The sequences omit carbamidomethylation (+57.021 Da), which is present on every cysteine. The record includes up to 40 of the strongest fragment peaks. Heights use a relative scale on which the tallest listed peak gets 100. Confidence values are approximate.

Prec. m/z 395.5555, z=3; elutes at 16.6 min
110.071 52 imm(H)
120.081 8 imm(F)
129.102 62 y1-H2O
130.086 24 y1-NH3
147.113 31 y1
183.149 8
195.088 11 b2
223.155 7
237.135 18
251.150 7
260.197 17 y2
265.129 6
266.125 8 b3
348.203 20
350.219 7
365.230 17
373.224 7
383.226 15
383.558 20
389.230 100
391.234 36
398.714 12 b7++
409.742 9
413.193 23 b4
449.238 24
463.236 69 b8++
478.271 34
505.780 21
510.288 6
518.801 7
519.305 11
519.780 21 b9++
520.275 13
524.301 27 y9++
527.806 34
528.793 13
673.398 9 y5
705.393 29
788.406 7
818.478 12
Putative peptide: HGAFVQREIK [confident, 99%]
Modifications: none | Formula: C53H85N17O14 | Theoretical neutral mass: 1183.6462 Da | Error: -1.3 ppm | Explained intensity: 43% | Order taken from the database: Q6-R7
Apparently also in the isolation window: KVHIGEKPFK, 3+, precursor 394.90. Ions: b3 365.230, y3 391.234, y6 705.393, y7 818.478

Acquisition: Experimental condition: run type: standard. The peptide ions were fragmented by HCD. The peptides are synthetic standards.